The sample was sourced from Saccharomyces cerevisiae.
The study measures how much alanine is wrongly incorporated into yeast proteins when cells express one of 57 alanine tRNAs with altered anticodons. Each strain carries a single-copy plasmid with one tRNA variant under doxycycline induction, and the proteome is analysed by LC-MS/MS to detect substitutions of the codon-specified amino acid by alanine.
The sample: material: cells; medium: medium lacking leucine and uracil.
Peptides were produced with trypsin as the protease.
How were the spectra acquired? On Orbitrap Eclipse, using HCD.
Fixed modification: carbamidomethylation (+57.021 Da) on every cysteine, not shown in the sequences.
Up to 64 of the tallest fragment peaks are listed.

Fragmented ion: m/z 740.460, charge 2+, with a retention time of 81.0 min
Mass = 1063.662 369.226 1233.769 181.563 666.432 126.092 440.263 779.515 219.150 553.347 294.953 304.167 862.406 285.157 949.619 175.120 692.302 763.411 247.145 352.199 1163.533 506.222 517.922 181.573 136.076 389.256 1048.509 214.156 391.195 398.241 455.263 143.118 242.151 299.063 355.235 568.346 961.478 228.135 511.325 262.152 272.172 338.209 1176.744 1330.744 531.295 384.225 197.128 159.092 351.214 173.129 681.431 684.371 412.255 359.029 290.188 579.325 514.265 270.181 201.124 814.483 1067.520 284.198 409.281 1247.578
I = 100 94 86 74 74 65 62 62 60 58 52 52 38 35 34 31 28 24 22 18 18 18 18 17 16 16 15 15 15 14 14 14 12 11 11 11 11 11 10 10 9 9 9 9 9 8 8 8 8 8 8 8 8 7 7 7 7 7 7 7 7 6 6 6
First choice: FVGINK(ac)LILAPPR [high, 99%]
Modified residues: acetylation on K6 | Chemical formula: C71H118N18O16 | Theoretical neutral mass: 1478.8973 Da | Protein: Protein arginine N-methyltransferase HSL7 (HSL7, P38274) | Protein positions: 135-147 | Species: Saccharomyces cerevisiae | Precursor neutral mass: 1478.905 Da
Labelled peaks:
1063.662: y9
369.226: y3
1233.769: y11
666.432: y6
126.092: immonium K(ac)-NH3
440.263: y4
779.515: y7
219.150: a2
553.347: y5
304.167: b3
285.157: internal-NK(ac)
949.619: y8
175.120: y1
247.145: b2
352.199: y3-NH3
398.241: internal-INK(ac)
455.263: internal-GINK(ac)
143.118: immonium K(ac)
228.135: internal-IN
511.325: internal-INK(ac)L
272.172: y2
1176.744: y10
531.295: b5
384.225: internal-VGIN
351.214: y3-H2O
684.371: b6-NH3
514.265: b5-NH3
270.181: internal-VGI
814.483: b7
284.198: internal-K(ac)L